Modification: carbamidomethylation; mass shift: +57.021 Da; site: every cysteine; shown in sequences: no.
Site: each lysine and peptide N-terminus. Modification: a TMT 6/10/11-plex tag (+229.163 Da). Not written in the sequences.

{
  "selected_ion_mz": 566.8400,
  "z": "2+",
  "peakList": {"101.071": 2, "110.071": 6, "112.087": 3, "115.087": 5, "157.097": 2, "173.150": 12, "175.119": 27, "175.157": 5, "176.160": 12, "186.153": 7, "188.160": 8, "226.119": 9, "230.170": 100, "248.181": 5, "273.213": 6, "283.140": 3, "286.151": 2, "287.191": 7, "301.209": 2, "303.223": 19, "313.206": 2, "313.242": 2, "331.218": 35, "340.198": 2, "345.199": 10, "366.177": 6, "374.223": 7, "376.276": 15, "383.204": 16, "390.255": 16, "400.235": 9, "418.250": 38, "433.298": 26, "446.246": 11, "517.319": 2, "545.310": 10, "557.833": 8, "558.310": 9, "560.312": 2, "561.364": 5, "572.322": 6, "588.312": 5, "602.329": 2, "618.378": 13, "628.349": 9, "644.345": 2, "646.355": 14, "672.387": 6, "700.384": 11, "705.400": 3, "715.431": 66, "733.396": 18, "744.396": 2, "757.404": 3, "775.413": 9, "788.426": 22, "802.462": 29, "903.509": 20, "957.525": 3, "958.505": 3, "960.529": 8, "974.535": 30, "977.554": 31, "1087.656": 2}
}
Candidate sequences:
1. TSPGQGK: 99%
Mods: only the fixed ones; Chemical formula: C43[13C]8H87N11[15N]2O15; Theoretical neutral mass: 1131.6654 Da; Intensity explained: 51%; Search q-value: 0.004; Species: Homo sapiens; Precursor neutral mass: 1131.665 Da; Peptide ends: one end was not made by the enzyme; Stretches of unproven order: none
Annotation: 376.276 is y1, 433.298 is y2, 618.378 is y4, 715.431 is y5, 802.462 is y6, 331.218 is b1, 418.250 is b2, 572.322 is b4, 700.384 is b5, 757.404 is b6, 400.235 is b2-H2O, 303.223 is a1, 390.255 is a2, 672.387 is a5, 557.833 is parent-H2O++, 283.140 is internal PGQ, 101.071 is imm(Q), 230.170 is whole tag

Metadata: Sampled organism(s): Homo sapiens. Conditions of this sample: material: lysate mix of HEK293, K-562, HepG2 cells and placenta; method: kinobeads pull-down, TMT labelled. Digest: trypsin.